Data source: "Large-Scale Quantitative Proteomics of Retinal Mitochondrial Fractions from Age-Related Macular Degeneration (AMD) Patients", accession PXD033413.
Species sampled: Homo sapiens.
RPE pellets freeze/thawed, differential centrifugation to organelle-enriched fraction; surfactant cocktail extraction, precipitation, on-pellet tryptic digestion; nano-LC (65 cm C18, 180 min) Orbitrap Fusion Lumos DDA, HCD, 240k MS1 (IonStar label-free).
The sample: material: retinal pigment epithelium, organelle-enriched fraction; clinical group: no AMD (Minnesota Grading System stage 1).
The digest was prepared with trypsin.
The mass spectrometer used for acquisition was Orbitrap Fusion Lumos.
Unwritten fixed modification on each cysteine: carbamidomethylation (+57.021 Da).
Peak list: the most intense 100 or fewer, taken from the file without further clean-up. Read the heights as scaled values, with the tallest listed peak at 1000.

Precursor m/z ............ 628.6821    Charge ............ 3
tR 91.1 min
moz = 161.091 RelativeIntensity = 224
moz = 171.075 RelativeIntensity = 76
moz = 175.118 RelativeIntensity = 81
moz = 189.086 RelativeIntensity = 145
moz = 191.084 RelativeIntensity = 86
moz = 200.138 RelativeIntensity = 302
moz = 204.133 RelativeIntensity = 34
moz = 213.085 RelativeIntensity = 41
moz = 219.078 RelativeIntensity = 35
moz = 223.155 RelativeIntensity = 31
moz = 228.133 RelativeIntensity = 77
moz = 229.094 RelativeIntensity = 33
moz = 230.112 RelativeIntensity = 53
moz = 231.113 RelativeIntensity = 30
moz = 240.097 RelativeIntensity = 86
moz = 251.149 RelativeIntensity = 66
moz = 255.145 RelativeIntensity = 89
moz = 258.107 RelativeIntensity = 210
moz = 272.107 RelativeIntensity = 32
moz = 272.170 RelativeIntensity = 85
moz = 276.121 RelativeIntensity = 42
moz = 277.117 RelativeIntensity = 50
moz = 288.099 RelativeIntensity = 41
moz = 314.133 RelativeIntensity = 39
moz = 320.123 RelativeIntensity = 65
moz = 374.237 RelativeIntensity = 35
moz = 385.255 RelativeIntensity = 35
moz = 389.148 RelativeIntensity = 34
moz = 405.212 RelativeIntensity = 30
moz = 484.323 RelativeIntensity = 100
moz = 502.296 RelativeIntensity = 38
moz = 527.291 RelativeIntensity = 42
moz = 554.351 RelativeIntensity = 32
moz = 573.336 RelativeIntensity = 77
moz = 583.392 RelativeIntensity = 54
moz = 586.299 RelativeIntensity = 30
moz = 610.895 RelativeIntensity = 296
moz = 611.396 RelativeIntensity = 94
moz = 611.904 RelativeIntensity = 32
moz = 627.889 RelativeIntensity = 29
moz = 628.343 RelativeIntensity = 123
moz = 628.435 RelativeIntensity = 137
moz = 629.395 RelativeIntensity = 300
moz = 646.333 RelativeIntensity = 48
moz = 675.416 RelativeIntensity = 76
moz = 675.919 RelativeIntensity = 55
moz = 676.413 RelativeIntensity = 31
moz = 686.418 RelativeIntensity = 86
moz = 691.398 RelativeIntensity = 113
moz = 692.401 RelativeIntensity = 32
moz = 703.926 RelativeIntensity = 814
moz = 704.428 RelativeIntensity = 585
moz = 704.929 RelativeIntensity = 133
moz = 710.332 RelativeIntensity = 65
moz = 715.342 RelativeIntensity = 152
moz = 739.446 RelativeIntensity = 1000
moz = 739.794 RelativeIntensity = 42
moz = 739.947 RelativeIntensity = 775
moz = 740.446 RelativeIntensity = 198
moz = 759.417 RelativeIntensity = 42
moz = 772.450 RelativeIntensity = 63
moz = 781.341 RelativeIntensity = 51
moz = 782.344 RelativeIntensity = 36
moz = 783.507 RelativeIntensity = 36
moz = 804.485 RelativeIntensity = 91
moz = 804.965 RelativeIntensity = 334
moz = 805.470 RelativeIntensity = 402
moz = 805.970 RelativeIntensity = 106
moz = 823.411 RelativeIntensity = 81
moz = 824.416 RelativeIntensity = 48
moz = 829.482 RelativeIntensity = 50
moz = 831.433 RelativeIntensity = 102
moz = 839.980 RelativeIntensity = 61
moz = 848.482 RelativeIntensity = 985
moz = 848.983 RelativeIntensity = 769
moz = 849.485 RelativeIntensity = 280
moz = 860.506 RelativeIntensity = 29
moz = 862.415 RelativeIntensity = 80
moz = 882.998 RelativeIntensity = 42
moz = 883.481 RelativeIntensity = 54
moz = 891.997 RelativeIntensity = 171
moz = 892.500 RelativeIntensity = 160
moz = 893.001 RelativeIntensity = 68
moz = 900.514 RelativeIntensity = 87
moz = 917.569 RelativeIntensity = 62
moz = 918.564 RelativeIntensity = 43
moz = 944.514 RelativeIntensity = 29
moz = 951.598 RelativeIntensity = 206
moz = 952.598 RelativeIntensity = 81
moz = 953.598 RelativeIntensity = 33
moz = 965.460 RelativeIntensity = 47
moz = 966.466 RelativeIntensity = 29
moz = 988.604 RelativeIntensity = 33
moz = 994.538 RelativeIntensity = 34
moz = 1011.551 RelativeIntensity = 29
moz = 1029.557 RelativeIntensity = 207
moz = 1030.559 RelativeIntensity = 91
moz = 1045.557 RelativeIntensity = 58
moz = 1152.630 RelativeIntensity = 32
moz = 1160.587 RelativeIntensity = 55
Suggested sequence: TSSMAGELRPASLVVLPR
P(correct): 99%
Other possibilities: none in contention
Monoisotopic mass: 1883.0299 Da
Error: -2.9 ppm
Protein match: D-glutamate cyclase, mitochondrial (DGLUCY, Q7Z3D6)
Position in protein: 29-46
Protein's organism: Homo sapiens
Observed mass: 1883.024 Da
Termini: one end was not made by the enzyme
Residues the ladder does not order: P10-A11, S12-L13
Interpreted peaks:
y14++	739.45
y16++	848.48
y13++	703.93
y14++ iso1	739.95
y16++ iso1	848.98
y13++ iso1	704.43
y15++ iso1	805.47
y15++	804.97
y11++	610.90
y16++ iso2	849.49
a2	161.09
b3-H2O	258.11
y9	951.60
y14++ iso2	740.45
y17++	892.00
y17++ iso1	892.50
b2	189.09
y13++ iso2	704.93
y15++ iso2	805.97
y4	484.32
y11++ iso1	611.40
y2-NH3	255.15
SM-CO internal	191.08
y2	272.17
y1	175.12
y9 iso1	952.60
y12++	675.42
b2-H2O	171.08
y17++ iso2	893.00
y12++ iso1	675.92
y17-NH3++	883.48
y5	583.39
b3	276.12
y17-H2O++	883.00
y7	783.51
SM internal	219.08
y3	385.26
b4-H2O	389.15
y9 iso2	953.60
y10++	554.35